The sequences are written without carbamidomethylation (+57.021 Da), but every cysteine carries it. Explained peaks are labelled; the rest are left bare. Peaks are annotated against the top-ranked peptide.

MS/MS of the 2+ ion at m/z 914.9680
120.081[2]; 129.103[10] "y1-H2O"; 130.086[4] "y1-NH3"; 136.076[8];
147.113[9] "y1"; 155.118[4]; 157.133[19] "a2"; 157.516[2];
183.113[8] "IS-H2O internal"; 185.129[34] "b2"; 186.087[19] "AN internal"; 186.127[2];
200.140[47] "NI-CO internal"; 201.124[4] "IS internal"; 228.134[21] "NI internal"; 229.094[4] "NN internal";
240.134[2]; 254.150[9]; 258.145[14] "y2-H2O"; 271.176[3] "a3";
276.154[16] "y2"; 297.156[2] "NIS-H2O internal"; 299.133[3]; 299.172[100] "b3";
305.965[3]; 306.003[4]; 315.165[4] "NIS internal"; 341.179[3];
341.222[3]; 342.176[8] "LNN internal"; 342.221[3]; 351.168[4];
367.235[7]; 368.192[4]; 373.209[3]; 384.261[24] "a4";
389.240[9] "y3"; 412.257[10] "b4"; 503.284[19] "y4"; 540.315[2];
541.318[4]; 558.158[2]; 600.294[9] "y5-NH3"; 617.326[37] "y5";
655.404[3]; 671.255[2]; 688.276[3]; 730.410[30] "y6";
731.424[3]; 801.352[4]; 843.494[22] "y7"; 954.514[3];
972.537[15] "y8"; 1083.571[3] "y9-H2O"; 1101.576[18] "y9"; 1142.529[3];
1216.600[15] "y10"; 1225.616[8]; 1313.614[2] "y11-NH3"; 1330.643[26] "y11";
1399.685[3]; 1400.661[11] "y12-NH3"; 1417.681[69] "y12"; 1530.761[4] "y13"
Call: IANISNDEELLNNIEK
Est. probability: 50%
Other possibilities: IANISNDEEILNNIEK (confidence 50%)
The I/L forms fit the peaks equally well.

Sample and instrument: Sample origin: Clostridioides difficile 630. Sample conditions: strain: 630; material: spores; extract: total spore proteins, urea 8 M. enzyme=trypsin. Spectra were acquired by HCD fragmentation; the instrument was Q Exactive HF.